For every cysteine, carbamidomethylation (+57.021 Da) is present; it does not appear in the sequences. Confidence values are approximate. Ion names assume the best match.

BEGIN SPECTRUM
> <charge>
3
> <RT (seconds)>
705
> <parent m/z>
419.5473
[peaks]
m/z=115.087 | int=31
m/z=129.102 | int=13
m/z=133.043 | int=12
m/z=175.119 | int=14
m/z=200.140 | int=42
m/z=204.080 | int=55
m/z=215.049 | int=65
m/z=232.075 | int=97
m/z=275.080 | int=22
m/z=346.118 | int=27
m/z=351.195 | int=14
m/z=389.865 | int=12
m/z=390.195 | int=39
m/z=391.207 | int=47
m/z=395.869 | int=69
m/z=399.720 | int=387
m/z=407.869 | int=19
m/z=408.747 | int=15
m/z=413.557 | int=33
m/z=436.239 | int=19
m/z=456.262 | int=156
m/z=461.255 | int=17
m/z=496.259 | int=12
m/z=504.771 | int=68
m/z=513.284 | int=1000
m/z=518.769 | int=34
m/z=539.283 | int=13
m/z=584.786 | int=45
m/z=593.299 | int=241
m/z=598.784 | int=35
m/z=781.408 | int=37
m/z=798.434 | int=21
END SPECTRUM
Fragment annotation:
| m/z | ion |
|---|---|
| 175.12 | y1 +R |
| 351.20 | y5(2+) |
| 798.43 | y6 +P |
| 399.72 | y6(2+) |
| 456.26 | y7(2+) +I |
| 513.28 | y8(2+) +N |
| 593.30 | y9(2+) +C |
| 395.87 | y9(3+) |
| 232.08 | b2 +AC |
| 346.12 | b3 +N |
| 781.41 | y6-17 |
| 391.21 | y6-17(2+) |
| 504.77 | y8-17(2+) |
| 584.79 | y9-17(2+) |
| 204.08 | a2 |
| 275.08 | CN internal |
| 133.04 | imm C(cam) |
Peptide call: ACNIPNQRQR (confidence 0.99)
Modifications: only the fixed ones; Formula: C49H85N21O16S; Theoretical neutral mass: 1255.6204 Da; Error: -0.3 ppm; Share of listed intensity explained: 85%; Backbone bonds with an ion: 6 of 9; Observed mass: 1255.620 Da

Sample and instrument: The sample: run type: standard. Tandem mass spectra were obtained by HCD. The sample consists of synthetic peptides.